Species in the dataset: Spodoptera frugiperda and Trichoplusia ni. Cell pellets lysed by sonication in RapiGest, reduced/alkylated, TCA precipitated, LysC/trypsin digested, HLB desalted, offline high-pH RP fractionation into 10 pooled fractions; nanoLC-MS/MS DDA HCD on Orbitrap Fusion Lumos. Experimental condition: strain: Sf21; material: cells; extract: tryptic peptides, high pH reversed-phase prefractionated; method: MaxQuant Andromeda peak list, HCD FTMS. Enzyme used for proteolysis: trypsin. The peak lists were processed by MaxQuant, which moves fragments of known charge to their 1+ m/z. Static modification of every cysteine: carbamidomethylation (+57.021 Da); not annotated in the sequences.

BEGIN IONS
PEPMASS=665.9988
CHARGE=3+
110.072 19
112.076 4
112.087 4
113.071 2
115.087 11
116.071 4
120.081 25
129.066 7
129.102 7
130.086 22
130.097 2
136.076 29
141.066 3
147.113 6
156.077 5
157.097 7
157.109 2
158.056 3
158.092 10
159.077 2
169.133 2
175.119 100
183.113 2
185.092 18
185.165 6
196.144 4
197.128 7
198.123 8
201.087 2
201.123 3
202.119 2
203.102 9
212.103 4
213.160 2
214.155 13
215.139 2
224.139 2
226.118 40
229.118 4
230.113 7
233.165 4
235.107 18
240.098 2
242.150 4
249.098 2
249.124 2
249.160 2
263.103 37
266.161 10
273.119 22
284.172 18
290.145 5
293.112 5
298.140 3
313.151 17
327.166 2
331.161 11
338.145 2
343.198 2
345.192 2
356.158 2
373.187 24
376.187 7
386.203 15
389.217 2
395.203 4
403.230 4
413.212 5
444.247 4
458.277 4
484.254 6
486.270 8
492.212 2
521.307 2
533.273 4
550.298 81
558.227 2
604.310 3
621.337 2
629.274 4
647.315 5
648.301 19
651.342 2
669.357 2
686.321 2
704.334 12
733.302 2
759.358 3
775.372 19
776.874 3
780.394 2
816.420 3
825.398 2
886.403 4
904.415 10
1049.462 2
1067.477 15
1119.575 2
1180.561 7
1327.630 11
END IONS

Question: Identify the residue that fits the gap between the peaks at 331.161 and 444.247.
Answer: Peak-to-peak difference 113.086; matches leucine or isoleucine (L/I), residue mass 113.084.

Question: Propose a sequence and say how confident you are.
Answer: TTQIPQFLYEAGYAEHK
Estimated confidence: 99%
Other candidates: none in contention

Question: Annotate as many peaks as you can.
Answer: y1 = 147.11, y2 = 284.17, y3 = 413.21, y4 = 484.25, y5 = 647.32, y6 = 704.33, y7 = 775.37, y8 = 904.42, y9 = 1067.48, y10 = 1180.56, y11 = 1327.63, y13++ = 776.87, b2 = 203.10, b3 = 331.16, b4 = 444.25, b6 = 669.36, b7 = 816.42, y1-H2O = 129.10, y1-NH3 = 130.09, y2-H2O = 266.16, y3-H2O = 395.20, y6-H2O = 686.32, y8-H2O = 886.40, y9-H2O = 1049.46, b2-H2O = 185.09, b3-H2O = 313.15, b6-H2O = 651.34, int(AEH) = 338.15, int(TQI) = 343.20, int(PQF) = 373.19, int(QFL) = 389.22, int(IPQF) = 486.27, immonium H = 110.07, immonium F = 120.08, immonium Y = 136.08

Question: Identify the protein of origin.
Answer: RNA helicase (LOC118275053, A0A9R0DTR4, Spodoptera frugiperda), residues 312 to 328; it is shared, with other genes numbering 2.

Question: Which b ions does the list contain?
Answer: b2, b3, b4, b6 and b7.

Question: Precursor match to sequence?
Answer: That is an error of +0.4 ppm, since the calculated m/z is 665.9985.

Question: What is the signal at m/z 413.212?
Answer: The peak at m/z 413.212 is assigned to y3, which represents the last 3 residues (EHK), charge 1+.